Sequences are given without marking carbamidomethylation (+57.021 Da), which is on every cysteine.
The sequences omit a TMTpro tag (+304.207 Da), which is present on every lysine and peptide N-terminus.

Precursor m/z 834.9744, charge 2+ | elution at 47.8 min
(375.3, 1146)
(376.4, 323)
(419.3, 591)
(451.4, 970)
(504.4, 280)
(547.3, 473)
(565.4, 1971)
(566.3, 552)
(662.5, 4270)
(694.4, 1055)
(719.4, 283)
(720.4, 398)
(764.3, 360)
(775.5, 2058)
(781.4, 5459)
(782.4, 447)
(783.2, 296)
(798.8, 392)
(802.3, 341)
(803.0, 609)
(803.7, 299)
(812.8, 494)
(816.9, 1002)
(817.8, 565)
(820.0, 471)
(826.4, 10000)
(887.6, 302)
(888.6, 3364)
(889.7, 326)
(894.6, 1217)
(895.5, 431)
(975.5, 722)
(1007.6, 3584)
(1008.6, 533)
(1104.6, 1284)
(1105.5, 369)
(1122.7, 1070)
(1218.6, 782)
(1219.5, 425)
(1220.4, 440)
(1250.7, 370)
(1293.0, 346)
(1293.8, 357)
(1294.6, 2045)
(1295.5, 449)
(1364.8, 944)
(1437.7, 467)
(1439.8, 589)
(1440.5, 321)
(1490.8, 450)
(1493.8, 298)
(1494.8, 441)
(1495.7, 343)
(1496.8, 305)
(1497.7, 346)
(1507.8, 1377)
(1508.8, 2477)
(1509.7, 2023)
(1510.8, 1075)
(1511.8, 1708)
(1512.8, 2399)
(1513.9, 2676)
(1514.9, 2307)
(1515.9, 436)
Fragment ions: 451.4 (y1 +K) | 565.4 (y2 +N) | 694.4 (y3 +E) | 781.4 (y4 +S) | 894.6 (y5 +I) | 1007.6 (y6 +L) | 504.4 (y6++) | 1122.7 (y7 +D) | 1250.7 (y8 +Q) | 419.3 (b1 +N) | 547.3 (b2 +Q) | 662.5 (b3 +D) | 775.5 (b4 +L) | 888.6 (b5 +I) | 975.5 (b6 +S) | 1104.6 (b7 +E) | 1218.6 (b8 +N) | 826.4 (precursor-H2O++) | 566.3 (y2 13C) | 782.4 (y4 13C) | 889.7 (b5 13C) | 895.5 (y5 13C) | 1008.6 (y6 13C) | 1105.5 (b7 13C) | 1219.5 (b8 13C)
Plausible peptides:
1) NQDLISENK (firm, 99%)
Modifications: only the fixed ones
Elemental formula: C59[13C]14H123N15[15N]4O24
Theoretical neutral mass: 1667.9339 Da
Explained intensity: 57%
Backbone bonds with an ion: 8 of 8
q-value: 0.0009
Neutral mass: 1667.934 Da

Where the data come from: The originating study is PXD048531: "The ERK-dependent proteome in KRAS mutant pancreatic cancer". Sample source (organism): Homo sapiens. Sample conditions: material: cultured cells; health: pancreatic ductal adenocarcinoma (KRAS mutant); extract: total peptides (global proteome); multiplexed conditions: SCH772984 1 uM vs vehicle (DMSO), 1 h and 24 h; fraction: 16. Protease: trypsin. MS/MS on Orbitrap Fusion Lumos, fragmentation by CID. Fragment masses are of low resolution, good to about 0.5 m/z.